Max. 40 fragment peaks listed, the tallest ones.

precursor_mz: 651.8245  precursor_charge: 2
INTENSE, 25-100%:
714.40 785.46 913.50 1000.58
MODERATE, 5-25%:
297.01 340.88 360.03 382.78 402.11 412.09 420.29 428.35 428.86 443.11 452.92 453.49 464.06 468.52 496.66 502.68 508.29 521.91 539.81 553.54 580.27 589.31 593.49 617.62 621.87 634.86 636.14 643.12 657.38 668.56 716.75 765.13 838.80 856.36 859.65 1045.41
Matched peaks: 714.40: y6 | 785.46: y7 | 856.36: y8 | 428.86: y8^2+ | 913.50: y9 | 1000.58: y10 | 589.31: b8 | 643.12: precursor-H2O^2+
Top candidate: TGGSSGAAPTNVQR
Match confidence: near certain
Modified residues: none
Chemical formula: C51H87N19O21
Error: +1.6 ppm
Backbone bonds with an ion: 5 of 13
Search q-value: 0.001
Neutral mass: 1301.634 Da
Cleavage: one end was not made by the enzyme

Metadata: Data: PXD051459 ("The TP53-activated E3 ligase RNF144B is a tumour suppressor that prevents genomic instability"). Taxonomy: Mus musculus. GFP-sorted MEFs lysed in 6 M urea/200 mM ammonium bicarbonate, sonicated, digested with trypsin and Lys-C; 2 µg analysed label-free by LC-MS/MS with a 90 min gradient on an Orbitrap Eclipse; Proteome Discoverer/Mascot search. Experimental condition: material: oncogene-expressing (E1A, HRas G12V) mouse embryonic fibroblasts; genotype: control shRNA (Renilla); medium: DMEM with 10% FBS. Enzyme used for proteolysis: trypsin. Instrument: Orbitrap Eclipse, HCD. MS2 resolution: low (0.5 m/z tolerance).